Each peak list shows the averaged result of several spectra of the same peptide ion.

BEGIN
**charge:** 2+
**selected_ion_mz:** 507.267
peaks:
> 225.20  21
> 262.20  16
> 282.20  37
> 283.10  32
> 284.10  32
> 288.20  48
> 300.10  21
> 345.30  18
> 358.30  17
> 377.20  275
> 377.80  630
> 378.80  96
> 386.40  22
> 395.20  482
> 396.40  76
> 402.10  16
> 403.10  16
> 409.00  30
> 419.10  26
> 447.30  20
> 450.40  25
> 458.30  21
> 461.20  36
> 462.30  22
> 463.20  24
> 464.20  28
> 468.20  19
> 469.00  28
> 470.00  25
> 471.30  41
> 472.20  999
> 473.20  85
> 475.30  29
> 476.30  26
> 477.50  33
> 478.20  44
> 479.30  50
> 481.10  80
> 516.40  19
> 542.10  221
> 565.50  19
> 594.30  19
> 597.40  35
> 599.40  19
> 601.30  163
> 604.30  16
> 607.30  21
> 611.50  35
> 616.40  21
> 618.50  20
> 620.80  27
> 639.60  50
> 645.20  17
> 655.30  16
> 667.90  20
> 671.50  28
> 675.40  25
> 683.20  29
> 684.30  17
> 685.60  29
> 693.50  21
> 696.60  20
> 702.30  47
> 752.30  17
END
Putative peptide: Q(-17.03)LSTEPSLR
Conf.: very strong, 98%
Modifications: cyclisation to pyroglutamate on Q1
Matched intensity: 46%
Cleavages seen: 5 of 8
Protein's organism: Escherichia coli
Peak assignments: {"y2+": 288.20, "y4+": 472.20, "y5+": 601.30, "y6+": 702.30, "y7++": 395.20, "b2+": 225.20, "b5+": 542.10, "y4+ isotope": 473.20}

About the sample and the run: Source species: Escherichia coli. Dissociation method: CID. Expect fragment mass errors of up to 0.5 m/z.